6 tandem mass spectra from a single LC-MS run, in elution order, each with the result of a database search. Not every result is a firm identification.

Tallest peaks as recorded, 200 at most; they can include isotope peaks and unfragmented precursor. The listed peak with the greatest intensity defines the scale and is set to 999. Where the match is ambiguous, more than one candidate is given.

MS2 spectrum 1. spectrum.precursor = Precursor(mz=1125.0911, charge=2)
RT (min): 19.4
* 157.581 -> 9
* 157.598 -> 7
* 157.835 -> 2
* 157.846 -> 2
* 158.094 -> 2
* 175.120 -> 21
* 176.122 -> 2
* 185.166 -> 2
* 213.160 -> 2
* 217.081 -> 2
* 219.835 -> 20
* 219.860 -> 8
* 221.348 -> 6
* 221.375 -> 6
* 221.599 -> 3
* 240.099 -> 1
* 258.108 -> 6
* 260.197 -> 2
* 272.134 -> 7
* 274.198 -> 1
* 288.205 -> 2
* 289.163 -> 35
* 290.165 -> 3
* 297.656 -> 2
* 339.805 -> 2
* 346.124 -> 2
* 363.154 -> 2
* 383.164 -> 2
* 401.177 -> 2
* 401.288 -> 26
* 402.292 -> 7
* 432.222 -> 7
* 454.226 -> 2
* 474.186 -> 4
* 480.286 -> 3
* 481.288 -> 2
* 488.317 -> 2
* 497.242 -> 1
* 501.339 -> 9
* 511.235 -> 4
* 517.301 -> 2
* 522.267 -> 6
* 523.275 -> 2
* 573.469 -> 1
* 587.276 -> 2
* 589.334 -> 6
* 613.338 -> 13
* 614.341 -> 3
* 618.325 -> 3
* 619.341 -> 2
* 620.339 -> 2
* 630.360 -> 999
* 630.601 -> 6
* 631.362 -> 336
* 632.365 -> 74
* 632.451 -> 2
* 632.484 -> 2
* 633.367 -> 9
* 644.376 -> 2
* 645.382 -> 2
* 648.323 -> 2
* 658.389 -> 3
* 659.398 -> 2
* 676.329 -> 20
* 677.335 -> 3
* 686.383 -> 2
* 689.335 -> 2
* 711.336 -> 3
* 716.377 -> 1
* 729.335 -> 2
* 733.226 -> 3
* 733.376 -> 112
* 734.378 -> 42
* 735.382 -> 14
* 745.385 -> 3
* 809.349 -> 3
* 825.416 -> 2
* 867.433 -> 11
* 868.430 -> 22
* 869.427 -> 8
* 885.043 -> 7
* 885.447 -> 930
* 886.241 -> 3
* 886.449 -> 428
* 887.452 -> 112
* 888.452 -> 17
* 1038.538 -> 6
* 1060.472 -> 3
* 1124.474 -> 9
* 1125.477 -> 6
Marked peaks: no ion series assigned
First choice: none found

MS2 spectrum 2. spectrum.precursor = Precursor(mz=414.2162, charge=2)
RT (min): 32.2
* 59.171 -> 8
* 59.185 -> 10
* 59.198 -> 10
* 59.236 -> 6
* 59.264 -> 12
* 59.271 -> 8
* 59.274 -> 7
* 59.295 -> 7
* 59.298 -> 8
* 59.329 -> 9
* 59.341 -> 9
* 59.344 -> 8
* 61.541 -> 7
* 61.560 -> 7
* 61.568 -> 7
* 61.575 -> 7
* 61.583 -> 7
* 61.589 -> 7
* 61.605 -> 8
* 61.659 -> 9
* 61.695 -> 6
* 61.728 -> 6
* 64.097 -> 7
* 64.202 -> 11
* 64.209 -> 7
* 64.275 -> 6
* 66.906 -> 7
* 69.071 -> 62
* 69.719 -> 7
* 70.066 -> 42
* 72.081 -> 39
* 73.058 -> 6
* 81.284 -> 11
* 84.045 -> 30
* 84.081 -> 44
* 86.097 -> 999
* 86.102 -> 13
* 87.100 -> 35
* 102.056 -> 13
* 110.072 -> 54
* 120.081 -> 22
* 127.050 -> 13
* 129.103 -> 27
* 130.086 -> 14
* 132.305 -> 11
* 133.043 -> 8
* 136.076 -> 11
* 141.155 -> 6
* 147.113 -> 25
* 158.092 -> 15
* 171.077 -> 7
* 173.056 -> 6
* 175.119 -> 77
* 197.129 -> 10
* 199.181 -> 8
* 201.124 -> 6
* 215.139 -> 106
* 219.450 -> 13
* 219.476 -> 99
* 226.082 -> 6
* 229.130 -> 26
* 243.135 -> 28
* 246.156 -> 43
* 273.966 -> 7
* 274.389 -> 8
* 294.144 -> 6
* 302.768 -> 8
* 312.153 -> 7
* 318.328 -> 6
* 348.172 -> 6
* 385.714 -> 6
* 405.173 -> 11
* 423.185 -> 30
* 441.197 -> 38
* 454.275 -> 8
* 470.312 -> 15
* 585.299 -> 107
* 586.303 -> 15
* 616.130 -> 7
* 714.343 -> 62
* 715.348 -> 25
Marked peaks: no ion series assigned
First choice: no reliable match

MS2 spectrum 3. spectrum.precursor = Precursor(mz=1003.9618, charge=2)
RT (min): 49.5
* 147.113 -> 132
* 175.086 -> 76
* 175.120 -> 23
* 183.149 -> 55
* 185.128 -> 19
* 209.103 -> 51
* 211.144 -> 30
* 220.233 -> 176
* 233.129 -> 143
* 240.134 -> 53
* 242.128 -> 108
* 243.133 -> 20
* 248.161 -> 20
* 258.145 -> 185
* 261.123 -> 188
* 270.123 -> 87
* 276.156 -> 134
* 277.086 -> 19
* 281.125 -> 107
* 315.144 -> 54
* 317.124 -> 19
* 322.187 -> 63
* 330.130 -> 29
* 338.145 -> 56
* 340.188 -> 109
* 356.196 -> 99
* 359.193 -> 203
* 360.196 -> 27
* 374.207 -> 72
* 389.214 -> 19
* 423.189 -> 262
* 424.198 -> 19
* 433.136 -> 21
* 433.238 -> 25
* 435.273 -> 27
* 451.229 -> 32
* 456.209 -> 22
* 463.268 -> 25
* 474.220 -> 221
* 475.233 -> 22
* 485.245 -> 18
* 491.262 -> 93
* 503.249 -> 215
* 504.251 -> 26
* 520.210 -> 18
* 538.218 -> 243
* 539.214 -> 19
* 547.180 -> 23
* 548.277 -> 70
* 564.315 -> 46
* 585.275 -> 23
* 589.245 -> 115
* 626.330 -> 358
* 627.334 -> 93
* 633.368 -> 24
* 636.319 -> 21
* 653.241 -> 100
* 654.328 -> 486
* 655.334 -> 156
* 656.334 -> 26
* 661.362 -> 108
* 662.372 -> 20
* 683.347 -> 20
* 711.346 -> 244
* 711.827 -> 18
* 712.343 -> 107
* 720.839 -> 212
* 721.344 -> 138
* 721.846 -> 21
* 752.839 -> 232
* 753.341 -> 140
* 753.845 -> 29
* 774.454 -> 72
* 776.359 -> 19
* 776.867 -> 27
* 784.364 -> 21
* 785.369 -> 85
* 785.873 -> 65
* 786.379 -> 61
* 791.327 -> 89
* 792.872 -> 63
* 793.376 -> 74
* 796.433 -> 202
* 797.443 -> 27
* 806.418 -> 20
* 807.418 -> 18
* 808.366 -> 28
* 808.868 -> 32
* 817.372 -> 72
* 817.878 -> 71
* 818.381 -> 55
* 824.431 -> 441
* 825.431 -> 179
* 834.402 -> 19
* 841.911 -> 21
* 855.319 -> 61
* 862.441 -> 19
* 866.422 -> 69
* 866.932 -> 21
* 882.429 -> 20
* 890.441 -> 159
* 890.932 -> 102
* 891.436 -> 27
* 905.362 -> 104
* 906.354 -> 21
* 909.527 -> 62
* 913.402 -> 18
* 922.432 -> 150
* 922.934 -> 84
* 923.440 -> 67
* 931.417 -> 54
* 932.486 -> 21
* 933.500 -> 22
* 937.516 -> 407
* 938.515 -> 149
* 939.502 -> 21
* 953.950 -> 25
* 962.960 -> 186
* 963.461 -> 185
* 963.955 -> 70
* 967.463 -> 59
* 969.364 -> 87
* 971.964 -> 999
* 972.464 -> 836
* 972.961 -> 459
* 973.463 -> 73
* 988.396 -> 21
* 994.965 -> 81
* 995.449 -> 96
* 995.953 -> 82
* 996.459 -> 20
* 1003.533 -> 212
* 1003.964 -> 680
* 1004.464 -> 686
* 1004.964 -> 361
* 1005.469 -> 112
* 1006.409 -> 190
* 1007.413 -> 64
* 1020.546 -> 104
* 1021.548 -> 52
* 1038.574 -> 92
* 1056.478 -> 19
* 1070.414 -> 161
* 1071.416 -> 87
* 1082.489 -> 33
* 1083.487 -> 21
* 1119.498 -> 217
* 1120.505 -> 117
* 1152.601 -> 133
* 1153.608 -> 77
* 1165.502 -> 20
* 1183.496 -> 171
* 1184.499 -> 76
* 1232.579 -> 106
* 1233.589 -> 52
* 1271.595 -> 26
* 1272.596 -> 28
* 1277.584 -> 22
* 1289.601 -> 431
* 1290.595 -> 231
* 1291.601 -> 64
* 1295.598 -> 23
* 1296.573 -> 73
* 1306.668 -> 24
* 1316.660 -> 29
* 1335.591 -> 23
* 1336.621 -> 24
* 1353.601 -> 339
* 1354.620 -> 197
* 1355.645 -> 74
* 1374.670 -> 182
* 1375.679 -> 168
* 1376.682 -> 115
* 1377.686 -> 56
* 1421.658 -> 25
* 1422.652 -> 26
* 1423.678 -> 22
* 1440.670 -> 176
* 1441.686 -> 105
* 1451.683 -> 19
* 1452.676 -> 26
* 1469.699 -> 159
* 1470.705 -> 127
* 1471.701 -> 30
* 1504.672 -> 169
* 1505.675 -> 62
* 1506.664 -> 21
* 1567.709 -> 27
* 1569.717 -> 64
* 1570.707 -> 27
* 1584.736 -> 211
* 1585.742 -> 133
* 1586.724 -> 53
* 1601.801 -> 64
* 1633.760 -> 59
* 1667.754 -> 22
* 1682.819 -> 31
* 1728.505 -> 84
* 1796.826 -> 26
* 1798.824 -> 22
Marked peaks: no ion series assigned
First choice: unidentified

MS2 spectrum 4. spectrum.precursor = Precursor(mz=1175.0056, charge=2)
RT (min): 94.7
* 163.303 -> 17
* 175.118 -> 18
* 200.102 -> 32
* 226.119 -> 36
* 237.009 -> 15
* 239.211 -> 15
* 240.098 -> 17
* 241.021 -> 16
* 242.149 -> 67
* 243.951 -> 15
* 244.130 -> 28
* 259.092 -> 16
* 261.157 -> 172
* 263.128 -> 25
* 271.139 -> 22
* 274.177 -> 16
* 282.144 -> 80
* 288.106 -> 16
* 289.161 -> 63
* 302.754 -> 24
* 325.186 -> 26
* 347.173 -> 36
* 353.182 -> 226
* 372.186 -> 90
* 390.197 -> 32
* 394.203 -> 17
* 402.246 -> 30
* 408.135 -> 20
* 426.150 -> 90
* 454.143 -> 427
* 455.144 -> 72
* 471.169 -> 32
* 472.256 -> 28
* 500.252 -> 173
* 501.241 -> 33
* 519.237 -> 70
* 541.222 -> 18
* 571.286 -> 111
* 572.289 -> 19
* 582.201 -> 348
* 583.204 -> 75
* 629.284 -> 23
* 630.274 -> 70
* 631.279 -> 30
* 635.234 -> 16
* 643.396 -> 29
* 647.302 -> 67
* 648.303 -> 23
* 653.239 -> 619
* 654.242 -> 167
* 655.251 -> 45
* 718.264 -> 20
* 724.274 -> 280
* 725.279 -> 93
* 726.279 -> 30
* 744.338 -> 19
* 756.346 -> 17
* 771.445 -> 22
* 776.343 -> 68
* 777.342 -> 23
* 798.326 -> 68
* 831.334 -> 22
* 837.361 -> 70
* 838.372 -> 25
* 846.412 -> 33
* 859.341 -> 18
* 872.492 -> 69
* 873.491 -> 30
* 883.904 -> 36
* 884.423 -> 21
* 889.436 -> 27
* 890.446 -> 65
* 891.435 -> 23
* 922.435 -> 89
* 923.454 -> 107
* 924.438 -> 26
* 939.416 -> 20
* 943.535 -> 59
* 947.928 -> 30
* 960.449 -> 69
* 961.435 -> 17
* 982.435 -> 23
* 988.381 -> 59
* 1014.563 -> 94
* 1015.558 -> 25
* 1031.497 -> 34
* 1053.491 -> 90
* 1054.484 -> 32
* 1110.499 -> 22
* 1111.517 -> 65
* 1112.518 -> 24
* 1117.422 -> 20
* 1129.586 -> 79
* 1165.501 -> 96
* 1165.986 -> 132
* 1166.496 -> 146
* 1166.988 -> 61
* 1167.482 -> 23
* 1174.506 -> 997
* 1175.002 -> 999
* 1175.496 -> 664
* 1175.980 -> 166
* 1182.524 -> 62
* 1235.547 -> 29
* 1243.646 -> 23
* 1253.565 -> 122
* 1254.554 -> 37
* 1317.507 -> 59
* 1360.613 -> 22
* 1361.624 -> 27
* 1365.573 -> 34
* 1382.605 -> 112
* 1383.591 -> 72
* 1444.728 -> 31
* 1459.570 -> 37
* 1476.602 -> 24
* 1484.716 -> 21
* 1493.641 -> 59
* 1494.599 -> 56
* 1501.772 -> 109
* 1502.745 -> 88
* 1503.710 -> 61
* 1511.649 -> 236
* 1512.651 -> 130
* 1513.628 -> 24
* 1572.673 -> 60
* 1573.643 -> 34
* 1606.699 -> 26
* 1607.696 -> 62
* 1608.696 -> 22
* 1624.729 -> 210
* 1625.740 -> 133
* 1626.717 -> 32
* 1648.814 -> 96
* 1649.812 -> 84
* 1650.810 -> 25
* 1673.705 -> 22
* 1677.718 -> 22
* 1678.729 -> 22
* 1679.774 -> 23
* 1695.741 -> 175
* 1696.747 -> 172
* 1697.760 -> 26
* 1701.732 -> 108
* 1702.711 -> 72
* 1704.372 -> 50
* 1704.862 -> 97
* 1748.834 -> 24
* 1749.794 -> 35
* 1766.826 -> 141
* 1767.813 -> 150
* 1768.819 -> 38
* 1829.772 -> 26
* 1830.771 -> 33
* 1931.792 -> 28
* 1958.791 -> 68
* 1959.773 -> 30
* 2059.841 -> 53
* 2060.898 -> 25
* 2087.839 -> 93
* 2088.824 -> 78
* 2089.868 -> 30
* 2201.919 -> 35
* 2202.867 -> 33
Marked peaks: no ion series assigned
First choice: none found

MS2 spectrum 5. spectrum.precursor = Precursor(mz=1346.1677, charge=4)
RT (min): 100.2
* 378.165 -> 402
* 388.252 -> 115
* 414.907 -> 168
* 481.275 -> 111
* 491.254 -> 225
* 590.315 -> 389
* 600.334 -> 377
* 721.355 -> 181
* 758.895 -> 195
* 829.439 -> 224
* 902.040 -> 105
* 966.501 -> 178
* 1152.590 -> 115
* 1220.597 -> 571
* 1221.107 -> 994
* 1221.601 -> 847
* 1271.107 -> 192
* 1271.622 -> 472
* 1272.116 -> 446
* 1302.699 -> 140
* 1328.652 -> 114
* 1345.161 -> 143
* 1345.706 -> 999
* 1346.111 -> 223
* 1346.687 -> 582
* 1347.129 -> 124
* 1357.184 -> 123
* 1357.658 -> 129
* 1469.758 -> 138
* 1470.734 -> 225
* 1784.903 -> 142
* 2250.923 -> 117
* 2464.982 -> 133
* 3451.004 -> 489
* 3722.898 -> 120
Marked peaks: no ion series assigned
First choice: no confident match

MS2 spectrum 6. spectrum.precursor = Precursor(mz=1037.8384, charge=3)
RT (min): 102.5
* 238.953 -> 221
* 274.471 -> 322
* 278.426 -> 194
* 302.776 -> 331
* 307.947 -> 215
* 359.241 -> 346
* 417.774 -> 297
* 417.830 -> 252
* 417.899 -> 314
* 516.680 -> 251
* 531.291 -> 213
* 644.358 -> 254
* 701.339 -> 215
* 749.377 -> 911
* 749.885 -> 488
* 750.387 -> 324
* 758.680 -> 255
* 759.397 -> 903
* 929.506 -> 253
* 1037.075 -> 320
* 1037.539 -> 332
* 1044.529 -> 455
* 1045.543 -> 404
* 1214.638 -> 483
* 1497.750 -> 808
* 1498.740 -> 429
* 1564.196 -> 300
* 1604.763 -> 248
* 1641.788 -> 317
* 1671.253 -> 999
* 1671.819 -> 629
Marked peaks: no ion series assigned
First choice: unknown

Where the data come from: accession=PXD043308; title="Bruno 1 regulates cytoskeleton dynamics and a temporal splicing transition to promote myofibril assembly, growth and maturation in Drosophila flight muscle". Origin (species): Drosophila melanogaster. Sample conditions: material: flight muscle. Cleaved with trypsin. Peptides were fragmented with HCD and the spectra were recorded on Q Exactive HF.